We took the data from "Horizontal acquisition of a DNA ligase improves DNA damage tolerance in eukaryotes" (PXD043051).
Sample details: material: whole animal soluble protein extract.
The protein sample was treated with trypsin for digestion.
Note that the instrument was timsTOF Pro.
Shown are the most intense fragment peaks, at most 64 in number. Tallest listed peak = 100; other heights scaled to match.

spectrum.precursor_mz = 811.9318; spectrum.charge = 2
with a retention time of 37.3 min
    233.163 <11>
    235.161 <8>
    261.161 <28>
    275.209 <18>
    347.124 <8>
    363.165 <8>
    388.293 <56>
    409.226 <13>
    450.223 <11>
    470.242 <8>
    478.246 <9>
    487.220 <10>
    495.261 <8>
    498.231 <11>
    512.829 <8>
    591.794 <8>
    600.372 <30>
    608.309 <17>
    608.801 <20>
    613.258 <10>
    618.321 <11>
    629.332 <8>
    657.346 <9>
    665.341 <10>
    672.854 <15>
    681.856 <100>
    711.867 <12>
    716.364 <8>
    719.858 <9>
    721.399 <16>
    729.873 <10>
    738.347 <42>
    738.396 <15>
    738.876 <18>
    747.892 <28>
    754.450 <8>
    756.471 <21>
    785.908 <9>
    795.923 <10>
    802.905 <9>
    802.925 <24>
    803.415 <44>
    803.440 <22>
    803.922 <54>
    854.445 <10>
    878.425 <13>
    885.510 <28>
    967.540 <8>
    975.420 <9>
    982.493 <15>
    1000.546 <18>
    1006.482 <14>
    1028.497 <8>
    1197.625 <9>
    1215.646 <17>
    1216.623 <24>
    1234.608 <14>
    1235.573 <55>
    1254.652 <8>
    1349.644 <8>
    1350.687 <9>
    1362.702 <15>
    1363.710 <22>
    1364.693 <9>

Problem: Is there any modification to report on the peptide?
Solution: No, none to report.

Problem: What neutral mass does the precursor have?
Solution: 1621.849 Da, the result of (m/z minus 1.00728) times 2.

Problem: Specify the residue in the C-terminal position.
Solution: The residue is lysine (K).

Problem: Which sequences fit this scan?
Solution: FLFSQDERPDIKK
Reliability: 99%

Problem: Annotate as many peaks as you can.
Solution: 681.86 (y11²⁺) | 388.29 (y3) | 1235.57 (b10) | 803.92 (precursor-NH3²⁺ isotope) | 803.42 (precursor-NH3²⁺) | 738.35 (b6) | 600.37 (y5) | 261.16 (b2) | 885.51 (y7) | 802.93 (precursor-H2O²⁺) | 1363.71 (y11 isotope) | 756.47 (y6) | 275.21 (y2) | 1000.55 (y8) | 738.88 (b12²⁺) | 1215.65 (y10) | 738.40 (y12²⁺) | 1362.70 (y11) | 672.85 (y11-H2O²⁺) | 498.23 (int(DERP)) | 233.16 (a2) | 729.87 (b12-H2O²⁺) | 1197.63 (y10-H2O) | 495.26 (b4) | 363.17 (int(FSQ))